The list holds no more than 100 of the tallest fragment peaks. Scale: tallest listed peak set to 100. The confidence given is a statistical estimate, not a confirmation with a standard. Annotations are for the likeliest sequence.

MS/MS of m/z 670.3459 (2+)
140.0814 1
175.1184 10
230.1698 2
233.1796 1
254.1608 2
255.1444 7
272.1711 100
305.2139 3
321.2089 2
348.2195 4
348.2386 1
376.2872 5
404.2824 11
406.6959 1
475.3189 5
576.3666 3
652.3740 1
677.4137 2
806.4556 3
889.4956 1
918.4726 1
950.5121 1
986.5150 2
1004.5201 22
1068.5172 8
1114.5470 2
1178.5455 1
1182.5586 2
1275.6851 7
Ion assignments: 175.1184 -> y1; 272.1711 -> y2; 404.2824 -> b1; 475.3189 -> b2; 576.3666 -> b3; 677.4137 -> b4; 806.4556 -> b5; 1068.5172 -> b7; 254.1608 -> y2-18; 255.1444 -> y2-17; 889.4956 -> b6-64; 1004.5201 -> b7-64; 376.2872 -> a1; 305.2139 -> cleaved tag
Potential peptides:
#1 [TMTpro]-VATTEM[Oxidation]DPR, 99%
Modified residues: a TMTpro tag on the N-terminus and oxidation on M6 | Share of listed intensity explained: 85% | Backbone bonds with an ion: 7 of 8 | Source protein: EPM2A-interacting protein 1 (Epm2aip1, Q8VEH5) | Location: 587-595 | Order not shown by the fragments: M6-D7

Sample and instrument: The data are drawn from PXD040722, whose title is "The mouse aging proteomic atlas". Sample organism: Mus musculus. Conditions of this sample: strain: C57BL/6J; genotype: wild type; mixed in run: ages 6, 15, 24 and 30 months. Protein digestion was performed with trypsin. Instrument: Orbitrap Fusion Lumos.